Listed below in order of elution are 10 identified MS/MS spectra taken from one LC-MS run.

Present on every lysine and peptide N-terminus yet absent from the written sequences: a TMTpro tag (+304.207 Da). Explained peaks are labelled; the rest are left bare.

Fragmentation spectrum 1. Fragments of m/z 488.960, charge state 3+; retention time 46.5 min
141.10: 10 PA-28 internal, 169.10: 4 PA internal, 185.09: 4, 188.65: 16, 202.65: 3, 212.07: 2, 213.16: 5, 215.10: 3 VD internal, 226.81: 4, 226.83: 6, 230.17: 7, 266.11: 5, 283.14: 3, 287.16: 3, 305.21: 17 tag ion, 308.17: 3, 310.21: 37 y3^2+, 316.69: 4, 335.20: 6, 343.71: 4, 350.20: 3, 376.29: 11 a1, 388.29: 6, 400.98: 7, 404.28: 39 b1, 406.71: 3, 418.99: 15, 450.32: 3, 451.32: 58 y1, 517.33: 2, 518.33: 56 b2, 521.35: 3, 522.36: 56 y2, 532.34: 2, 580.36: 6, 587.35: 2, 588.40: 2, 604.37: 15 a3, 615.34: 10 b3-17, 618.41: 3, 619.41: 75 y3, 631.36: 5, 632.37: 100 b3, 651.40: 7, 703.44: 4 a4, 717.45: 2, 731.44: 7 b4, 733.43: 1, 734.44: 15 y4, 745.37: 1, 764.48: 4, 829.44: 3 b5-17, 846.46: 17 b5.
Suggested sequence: VNNVDPAK (99%)
Stretches of unproven order: none

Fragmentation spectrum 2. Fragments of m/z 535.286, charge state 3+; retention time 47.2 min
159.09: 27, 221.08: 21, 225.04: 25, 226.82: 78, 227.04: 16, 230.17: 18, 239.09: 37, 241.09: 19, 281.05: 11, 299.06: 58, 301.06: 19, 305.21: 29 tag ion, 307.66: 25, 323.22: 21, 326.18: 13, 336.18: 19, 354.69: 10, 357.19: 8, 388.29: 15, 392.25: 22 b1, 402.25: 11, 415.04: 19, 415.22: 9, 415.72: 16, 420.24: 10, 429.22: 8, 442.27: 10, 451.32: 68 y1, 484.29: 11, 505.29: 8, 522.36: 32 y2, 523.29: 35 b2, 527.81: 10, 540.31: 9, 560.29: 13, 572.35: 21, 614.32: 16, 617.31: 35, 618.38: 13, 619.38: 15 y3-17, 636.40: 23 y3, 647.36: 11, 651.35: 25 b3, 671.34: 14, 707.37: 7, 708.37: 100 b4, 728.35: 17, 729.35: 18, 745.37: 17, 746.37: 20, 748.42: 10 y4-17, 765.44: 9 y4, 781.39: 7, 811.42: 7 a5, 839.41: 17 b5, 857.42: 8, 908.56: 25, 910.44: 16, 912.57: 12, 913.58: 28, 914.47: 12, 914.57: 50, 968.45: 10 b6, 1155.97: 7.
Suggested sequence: SMQGMENAK (99%)
Stretches of unproven order: none
Looks chimeric with: HGDGWQGWQAR (3+), giving y4 560.29, b3 614.32, y5 617.31, b4 671.34, y6 745.37, b5 857.42

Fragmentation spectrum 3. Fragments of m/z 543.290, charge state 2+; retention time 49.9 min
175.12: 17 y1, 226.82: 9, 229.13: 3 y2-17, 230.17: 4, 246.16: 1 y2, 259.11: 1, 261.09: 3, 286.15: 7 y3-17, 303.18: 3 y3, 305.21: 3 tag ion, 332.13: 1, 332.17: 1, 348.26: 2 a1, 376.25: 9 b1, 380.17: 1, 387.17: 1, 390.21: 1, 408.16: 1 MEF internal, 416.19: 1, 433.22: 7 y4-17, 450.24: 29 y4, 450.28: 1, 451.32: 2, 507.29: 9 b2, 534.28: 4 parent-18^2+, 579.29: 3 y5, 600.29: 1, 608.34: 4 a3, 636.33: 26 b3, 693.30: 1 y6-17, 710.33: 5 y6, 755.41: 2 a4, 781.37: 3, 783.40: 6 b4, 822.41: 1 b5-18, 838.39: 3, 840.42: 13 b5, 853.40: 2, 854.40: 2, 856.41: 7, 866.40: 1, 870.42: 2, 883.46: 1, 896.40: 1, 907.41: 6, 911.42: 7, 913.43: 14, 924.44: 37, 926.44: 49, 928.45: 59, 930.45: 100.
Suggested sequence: AMEFGAR (99%)
Stretches of unproven order: none

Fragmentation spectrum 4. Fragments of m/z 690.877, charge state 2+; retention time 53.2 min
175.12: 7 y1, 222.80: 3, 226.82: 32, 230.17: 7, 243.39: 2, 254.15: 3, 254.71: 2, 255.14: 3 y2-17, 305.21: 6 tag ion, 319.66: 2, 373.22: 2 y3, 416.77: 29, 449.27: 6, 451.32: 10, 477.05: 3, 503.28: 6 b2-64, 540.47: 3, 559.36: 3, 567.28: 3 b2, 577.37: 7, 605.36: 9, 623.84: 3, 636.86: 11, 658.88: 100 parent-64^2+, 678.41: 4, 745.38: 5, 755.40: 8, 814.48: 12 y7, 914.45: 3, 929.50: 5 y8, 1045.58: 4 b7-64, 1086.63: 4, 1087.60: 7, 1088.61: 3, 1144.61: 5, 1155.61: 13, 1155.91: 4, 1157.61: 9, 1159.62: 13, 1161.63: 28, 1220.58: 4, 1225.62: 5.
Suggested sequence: M(+15.99)DLSQLTPR (90%)
Stretches of unproven order: L3-L6, T7-P8

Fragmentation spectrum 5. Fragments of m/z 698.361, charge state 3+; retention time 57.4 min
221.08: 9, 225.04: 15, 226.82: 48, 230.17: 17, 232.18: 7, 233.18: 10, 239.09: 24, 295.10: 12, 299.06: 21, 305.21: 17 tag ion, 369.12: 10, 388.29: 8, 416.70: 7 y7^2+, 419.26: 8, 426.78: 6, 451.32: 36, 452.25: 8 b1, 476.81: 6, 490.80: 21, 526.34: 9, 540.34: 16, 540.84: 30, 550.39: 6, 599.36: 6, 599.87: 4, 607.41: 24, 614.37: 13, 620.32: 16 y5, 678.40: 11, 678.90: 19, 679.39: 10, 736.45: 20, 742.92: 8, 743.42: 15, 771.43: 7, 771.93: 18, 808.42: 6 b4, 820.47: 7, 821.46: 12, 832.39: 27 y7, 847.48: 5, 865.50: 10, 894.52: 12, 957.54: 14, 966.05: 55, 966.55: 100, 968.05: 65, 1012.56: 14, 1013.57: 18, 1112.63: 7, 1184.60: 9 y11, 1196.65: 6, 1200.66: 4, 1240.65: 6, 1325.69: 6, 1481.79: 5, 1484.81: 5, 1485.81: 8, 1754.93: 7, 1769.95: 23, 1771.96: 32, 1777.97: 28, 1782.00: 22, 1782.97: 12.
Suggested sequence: M(+15.99)LNETPALAPDGQPYR (90%)
Stretches of unproven order: L2-E4, P6-A9, P10-D11, G12-R16
Looks chimeric with: NKEVFEEGVK (3+), giving y1 451.32, y2 550.39, y3 607.41, y4 736.45, y5 865.50, y6 1012.56

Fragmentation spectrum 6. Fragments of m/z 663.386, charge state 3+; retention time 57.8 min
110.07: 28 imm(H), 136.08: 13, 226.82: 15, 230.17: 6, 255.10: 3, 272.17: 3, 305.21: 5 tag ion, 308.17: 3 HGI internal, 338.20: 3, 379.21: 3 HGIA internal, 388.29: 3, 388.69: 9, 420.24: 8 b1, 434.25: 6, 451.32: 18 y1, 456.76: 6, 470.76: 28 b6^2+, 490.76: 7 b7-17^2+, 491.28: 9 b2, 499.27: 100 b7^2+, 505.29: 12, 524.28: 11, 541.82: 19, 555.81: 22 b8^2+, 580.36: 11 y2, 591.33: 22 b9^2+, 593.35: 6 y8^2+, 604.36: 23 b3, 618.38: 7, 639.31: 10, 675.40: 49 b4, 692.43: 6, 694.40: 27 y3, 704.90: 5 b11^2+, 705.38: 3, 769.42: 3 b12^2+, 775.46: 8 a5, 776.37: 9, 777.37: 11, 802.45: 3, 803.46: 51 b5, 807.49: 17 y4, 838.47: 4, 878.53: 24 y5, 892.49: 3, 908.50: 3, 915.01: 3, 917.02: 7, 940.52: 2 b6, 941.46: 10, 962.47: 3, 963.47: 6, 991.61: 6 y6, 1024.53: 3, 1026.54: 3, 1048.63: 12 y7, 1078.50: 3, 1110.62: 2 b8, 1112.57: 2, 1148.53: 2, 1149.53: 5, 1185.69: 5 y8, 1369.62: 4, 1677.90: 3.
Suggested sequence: DALAQHGIALNEK (99%)
Stretches of unproven order: none
Looks chimeric with: EAIGYADSVHDYVSR (3+), giving b2 505.29, y4 524.28, b3 618.38, y5 639.31, y6 776.37, b5 838.47, y8 962.47, b7 1024.53, y10 1148.53

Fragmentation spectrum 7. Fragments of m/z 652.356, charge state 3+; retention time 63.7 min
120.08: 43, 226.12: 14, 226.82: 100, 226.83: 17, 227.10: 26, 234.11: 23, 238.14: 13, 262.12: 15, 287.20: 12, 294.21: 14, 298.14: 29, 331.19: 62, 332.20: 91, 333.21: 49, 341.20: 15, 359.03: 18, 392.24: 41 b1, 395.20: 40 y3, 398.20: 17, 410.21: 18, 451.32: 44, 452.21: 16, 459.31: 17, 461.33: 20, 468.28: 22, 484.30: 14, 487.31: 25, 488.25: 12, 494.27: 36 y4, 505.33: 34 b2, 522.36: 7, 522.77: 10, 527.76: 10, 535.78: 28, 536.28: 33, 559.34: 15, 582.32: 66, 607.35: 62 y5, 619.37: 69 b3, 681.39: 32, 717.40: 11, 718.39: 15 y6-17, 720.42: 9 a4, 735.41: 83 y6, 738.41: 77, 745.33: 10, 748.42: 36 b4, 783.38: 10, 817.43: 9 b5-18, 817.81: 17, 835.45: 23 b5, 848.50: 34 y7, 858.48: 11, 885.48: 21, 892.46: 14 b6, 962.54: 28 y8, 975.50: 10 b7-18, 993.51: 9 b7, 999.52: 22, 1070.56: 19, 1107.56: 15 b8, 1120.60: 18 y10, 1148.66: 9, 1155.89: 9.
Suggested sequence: SLNESGTNIQLVGYR (99%)
Stretches of unproven order: G13-R15

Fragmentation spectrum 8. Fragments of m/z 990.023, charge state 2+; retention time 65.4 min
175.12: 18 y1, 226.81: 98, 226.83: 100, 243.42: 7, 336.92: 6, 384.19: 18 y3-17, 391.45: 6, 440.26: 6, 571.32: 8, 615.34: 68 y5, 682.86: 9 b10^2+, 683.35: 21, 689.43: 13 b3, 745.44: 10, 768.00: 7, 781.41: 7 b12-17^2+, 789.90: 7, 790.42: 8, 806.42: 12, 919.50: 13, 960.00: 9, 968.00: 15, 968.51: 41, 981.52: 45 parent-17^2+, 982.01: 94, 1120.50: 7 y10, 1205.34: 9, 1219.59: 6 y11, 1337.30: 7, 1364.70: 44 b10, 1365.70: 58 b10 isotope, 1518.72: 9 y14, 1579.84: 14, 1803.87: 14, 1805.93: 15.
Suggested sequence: RVEAVMAGMDITPER (90%)
Stretches of unproven order: V2-E3, M6-D10, I11-E14

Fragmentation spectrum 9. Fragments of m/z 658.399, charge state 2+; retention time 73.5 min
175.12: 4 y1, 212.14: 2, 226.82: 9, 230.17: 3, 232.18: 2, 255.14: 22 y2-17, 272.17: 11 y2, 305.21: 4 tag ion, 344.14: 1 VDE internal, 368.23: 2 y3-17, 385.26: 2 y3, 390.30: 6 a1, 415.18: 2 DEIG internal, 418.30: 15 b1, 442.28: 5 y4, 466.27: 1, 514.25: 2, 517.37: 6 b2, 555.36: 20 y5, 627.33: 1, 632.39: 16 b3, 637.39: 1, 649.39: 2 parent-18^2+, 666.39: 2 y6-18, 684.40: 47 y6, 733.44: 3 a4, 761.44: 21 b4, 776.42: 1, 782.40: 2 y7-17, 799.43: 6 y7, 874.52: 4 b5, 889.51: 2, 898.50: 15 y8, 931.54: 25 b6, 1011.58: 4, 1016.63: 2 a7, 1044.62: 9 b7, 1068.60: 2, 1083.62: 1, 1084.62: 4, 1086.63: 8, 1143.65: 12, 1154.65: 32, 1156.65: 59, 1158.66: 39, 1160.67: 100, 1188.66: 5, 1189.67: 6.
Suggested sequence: IVDEIGLPR (99%)
Stretches of unproven order: none

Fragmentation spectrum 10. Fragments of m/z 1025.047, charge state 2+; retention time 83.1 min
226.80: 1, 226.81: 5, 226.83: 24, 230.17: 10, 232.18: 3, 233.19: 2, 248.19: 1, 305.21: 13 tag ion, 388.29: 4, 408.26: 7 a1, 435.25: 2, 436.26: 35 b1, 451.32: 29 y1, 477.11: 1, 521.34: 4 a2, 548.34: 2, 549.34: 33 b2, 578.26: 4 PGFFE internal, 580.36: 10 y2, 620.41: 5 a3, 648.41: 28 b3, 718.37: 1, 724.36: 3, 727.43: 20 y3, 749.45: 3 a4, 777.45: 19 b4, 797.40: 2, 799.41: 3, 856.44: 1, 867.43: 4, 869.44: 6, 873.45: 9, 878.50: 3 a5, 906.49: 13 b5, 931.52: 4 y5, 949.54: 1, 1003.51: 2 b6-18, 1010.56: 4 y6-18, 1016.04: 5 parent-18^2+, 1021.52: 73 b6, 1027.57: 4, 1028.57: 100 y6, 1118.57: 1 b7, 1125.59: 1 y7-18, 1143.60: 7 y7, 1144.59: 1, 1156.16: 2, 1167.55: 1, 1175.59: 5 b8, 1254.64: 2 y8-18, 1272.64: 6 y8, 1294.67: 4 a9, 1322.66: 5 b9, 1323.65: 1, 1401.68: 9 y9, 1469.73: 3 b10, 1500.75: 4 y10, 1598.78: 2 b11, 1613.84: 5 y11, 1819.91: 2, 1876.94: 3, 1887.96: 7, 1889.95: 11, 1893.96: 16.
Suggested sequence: MLVEEDPGFFEK (99%)
Stretches of unproven order: none

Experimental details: Protein cleavage by trypsin. Acquisition instrument: Orbitrap Fusion Lumos.